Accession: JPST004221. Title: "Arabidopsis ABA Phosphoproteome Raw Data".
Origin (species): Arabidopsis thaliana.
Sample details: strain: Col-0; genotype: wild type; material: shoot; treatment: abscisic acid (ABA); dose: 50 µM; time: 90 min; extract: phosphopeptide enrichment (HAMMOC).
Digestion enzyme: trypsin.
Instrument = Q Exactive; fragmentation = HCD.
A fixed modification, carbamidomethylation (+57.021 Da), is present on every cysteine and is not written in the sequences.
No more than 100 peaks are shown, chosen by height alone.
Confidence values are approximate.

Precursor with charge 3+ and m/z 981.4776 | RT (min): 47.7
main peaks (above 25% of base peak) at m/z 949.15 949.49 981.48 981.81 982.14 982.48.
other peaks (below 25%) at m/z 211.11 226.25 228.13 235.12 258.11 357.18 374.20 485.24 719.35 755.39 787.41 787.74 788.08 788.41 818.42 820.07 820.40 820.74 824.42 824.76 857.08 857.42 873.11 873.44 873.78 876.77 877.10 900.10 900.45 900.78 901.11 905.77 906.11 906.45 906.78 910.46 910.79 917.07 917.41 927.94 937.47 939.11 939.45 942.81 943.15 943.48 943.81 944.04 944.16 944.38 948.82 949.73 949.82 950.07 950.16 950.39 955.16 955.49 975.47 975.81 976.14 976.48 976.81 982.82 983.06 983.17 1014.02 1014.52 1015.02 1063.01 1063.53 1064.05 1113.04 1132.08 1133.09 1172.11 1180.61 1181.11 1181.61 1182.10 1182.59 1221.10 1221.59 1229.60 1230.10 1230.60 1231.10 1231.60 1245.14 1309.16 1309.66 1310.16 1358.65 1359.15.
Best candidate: VQEQPHVEQESAFSTRPSPARPVS[+79.9663]AK, 70%; alternatively VQEQPHVEQESAFSTRPS[+79.9663]PARPVSAK, 15%
These differ only in where the modification sits.
Neutral mass: 2941.411 Da
Peaks accounted for (top candidate):
1063.01 y19(2+)
1229.60 y22(2+)
905.77 y24(3+)
228.13 b2
357.18 b3
485.24 b4
719.35 b6
818.42 b7
1014.02 y19-H3PO4(2+)
1132.08 y21-H3PO4(2+)
1180.61 y22-H3PO4(2+)
1309.16 y24-H3PO4(2+)
211.11 b2-NH3
1221.10 b22-H2O(2+)
948.82 prec-H3PO4(3+)
975.47 prec-H2O(3+)
975.81 prec-NH3(3+)
981.48 prec(3+)
235.12 PH internal
258.11 QE internal
906.11 y24(3+) isotope
906.45 y24(3+) 2nd isotope
906.78 y24(3+) 3rd isotope
949.15 prec-H3PO4(3+) isotope
949.49 prec-H3PO4(3+) 2nd isotope
949.82 prec-H3PO4(3+) 3rd isotope
976.14 prec-NH3(3+) isotope
976.48 prec-NH3(3+) 2nd isotope
976.81 prec-NH3(3+) 3rd isotope
981.81 prec(3+) isotope
982.14 prec(3+) 2nd isotope
982.48 prec(3+) 3rd isotope
1014.52 y19-H3PO4(2+) isotope
1015.02 y19-H3PO4(2+) 2nd isotope
1181.11 y22-H3PO4(2+) isotope
1181.61 y22-H3PO4(2+) 2nd isotope
1182.10 y22-H3PO4(2+) 3rd isotope
1221.59 b22-H2O(2+) isotope
1230.10 y22(2+) isotope
1230.60 y22(2+) 2nd isotope
1231.10 y22(2+) 3rd isotope
1309.66 y24-H3PO4(2+) isotope
1310.16 y24-H3PO4(2+) 2nd isotope